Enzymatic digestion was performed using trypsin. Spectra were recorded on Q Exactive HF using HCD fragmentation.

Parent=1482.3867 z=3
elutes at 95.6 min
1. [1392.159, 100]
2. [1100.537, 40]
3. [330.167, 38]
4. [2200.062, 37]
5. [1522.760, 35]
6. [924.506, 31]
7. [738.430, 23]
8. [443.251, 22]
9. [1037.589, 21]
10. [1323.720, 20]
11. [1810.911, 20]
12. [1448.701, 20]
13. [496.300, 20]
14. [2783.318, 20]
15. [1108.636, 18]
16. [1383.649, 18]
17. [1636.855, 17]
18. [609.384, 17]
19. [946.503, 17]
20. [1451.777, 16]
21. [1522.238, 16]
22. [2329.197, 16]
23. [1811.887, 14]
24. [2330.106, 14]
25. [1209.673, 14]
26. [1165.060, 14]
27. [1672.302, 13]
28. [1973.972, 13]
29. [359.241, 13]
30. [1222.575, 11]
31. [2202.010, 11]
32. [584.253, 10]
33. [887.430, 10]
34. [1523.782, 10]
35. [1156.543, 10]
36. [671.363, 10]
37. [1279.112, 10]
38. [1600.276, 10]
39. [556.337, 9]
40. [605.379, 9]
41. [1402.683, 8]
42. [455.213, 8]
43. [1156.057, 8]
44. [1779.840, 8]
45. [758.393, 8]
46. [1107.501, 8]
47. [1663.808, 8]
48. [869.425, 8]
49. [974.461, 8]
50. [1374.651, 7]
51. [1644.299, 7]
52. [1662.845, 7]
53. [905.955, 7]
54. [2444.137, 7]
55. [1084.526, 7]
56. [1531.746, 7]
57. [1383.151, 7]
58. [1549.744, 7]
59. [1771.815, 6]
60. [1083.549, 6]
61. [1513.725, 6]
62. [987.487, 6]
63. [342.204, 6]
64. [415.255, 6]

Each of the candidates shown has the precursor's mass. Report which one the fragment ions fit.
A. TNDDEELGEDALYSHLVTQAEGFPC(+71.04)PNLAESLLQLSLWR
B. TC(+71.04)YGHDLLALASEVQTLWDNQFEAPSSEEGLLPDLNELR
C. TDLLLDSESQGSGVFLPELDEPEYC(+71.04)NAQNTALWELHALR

Option: C; peptide: TDLLLDSESQGSGVFLPELDEPEYC(+71.04)NAQNTALWELHALR. The b and y ion matches total 1 for A, 2 for B and 37 for C.

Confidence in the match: fairly confident
Fragment ions: 1392.159 y23^2, 1100.537 y18^2, 330.167 b3, 2200.062 y18, 924.506 y7, 738.430 y6, 443.251 b4, 1037.589 y8, 1323.720 y11, 1810.911 y15, 1448.701 y24^2, 496.300 y4, 2783.318 y23, 1108.636 y9, 1383.649 y23-NH3^2, 1636.855 y14, 609.384 y5, 1451.777 y12, 1522.238 y25^2, 1209.673 y10, 1165.060 y19^2, 1672.302 y29^2, 1973.972 y16, 359.241 y3, 1222.575 y20^2, 584.253 internal-PELDE, 887.430 b8, 1156.543 y19-NH3^2, 671.363 b6, 1279.112 y21^2, 1600.276 y27^2, 556.337 b5, 1402.683 b14, 455.213 internal-PELD, 1156.057 y19-H2O^2, 1779.840 y31^2, 758.393 b7, 1663.808 y29-NH3^2, 869.425 b8-H2O, 974.461 b9, 905.955 y15^2, 2444.137 y20, 1084.526 b10-H2O, 1531.746 b15-H2O, 1383.151 y23-H2O^2, 1549.744 b15, 1513.725 y25-NH3^2, 987.487 y16^2, 342.204 internal-DLL, 415.255 a4